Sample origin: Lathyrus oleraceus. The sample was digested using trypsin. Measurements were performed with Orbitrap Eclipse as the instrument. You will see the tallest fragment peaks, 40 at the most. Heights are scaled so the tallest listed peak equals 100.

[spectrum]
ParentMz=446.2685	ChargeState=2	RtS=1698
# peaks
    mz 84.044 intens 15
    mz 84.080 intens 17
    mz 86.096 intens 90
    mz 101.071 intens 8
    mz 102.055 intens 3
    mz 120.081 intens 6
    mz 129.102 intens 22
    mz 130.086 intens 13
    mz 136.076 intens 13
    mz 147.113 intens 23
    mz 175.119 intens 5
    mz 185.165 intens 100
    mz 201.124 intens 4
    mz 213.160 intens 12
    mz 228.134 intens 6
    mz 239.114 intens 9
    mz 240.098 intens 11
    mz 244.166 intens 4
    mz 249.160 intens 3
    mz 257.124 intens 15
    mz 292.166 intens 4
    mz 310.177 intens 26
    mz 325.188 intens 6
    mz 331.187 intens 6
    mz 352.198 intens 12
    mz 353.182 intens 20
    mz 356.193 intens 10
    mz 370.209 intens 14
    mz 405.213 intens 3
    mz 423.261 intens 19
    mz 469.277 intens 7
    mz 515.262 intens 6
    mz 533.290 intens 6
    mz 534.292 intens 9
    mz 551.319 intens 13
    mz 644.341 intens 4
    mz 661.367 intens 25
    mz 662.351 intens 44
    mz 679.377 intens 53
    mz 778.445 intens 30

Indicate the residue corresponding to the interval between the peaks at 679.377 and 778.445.
The spacing of 99.068 matches valine (V), whose residue mass is 99.068.

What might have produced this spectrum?
LVQQLYK [99%]

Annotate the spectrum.
Q-17 immonium = 84.044; K-17 immonium = 84.080; L/I immonium = 86.096; Q immonium = 101.071; y1-18 = 129.102; y1-17 = 130.086; Y immonium = 136.076; y1 = 147.113; a2 = 185.165; b2 = 213.160; int. VQ = 228.134; int. QQ = 257.124; y2-18 = 292.166; y2 = 310.177; int. VQQ = 356.193; int. QQL = 370.209; int. QLY = 405.213; y3 = 423.261; b4 = 469.277; y4-17 = 534.292; y4 = 551.319; y5-17 = 662.351; y5 = 679.377; y6 = 778.445

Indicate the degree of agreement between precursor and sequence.
The deviation from the calculated m/z of 446.2686 is -0.1 ppm.